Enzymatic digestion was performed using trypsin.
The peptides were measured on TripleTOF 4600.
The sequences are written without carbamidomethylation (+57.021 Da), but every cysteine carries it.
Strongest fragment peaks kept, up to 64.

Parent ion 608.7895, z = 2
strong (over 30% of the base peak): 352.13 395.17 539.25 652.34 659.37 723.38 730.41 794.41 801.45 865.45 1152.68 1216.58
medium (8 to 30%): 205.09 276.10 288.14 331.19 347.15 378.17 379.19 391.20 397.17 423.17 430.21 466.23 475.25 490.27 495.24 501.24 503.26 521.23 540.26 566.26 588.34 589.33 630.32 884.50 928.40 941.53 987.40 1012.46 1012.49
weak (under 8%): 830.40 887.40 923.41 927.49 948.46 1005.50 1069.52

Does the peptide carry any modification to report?
Yes. Mods: oxidation on M3 and oxidation on M11.

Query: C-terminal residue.
K = lysine.

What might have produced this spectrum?
  FGM[+15.9949]AAALSGTM[+15.9949]K (confidence 99%)

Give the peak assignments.
352.13 b3, 378.17 y3-17, 423.17 b4, 430.21 b5-64, 521.23 y5-18, 539.25 y5, 588.34 y6-64, 652.34 y6, 723.38 y7, 794.41 y8, 801.45 y9-64, 865.45 y9, 1012.49 y10, 1069.52 y11, 1216.58 parent

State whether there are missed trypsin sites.
None.

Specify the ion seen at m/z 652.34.
The peak at m/z 652.34 belongs to y6, i.e. the last 6 residues (LSGTMK), charge 1+.

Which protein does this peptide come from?
Very long-chain specific acyl-CoA dehydrogenase, mitochondrial (acadvl.L, A0A1L8H4A9), residues 325 to 336.

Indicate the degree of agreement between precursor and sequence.
A theoretical m/z of 608.7887 puts the error at +1.4 ppm.